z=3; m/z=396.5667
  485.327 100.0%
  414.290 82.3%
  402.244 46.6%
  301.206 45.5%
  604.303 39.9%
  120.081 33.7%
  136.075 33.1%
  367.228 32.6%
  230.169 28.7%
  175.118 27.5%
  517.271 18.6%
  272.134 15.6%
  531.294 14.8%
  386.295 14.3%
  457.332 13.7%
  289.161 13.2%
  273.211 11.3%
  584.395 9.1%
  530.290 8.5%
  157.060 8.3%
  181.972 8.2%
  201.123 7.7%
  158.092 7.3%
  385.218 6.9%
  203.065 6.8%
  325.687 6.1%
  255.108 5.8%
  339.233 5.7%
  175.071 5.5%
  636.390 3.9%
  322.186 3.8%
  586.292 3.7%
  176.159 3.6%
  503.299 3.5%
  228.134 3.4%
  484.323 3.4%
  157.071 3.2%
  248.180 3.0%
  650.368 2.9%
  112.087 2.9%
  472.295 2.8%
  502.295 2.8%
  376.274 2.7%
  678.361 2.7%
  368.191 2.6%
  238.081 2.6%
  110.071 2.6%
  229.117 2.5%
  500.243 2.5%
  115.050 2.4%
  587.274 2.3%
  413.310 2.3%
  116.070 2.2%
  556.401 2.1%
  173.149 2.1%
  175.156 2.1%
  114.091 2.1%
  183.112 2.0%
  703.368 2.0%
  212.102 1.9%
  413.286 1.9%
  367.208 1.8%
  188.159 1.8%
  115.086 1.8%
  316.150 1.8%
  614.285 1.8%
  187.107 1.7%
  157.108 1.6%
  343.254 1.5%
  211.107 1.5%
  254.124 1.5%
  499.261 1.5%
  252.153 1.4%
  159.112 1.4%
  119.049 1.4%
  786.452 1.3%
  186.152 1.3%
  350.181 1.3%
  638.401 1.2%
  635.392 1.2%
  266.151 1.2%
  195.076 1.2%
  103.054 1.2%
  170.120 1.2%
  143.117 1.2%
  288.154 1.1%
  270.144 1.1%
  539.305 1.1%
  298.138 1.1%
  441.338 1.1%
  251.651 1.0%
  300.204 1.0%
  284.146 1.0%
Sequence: [TMT6plex]-ALAVSDLNR, 99%
PTMs: a TMT 6/10/11-plex tag on the N-terminus; Calculated mass: 1186.6873 Da; Precursor error: -7.6 ppm; Explained intensity: 68%; Neutral mass: 1186.678 Da; Residues the ladder does not order: none
Assigned peaks:
* 112.087 = immonium R-17
* 157.108 = y1-18
* 158.092 = y1-17
* 159.112 = internal-VS-28
* 175.071 = internal-SD-28
* 175.118 = y1
* 187.107 = internal-VS
* 201.123 = internal-DL-28
* 203.065 = internal-SD
* 228.134 = internal-LN
* 229.117 = internal-DL
* 230.169 = tag ion
* 272.134 = y2-17
* 273.211 = a1
* 289.161 = y2
* 298.138 = internal-SDL-18
* 301.206 = b1
* 316.150 = internal-SDL
* 385.218 = y3-17
* 386.295 = a2
* 402.244 = y3
* 414.290 = b2
* 457.332 = a3
* 485.327 = b3
* 499.261 = y4-18
* 500.243 = y4-17
* 517.271 = y4
* 556.401 = a4
* 584.395 = b4
* 586.292 = y5-18
* 587.274 = y5-17
* 604.303 = y5
* 703.368 = y6
* 786.452 = b6

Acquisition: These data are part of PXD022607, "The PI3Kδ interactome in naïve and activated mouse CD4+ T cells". Derived from Mus musculus. Conditions of this sample: material: CD4+ T cell blasts; extract: streptavidin affinity purification; mixed: p110δ-AviTag vs control pull-down, unstimulated vs TCR-stimulated. Proteins were proteolysed with trypsin. Instrument and fragmentation method: Q Exactive Plus, HCD.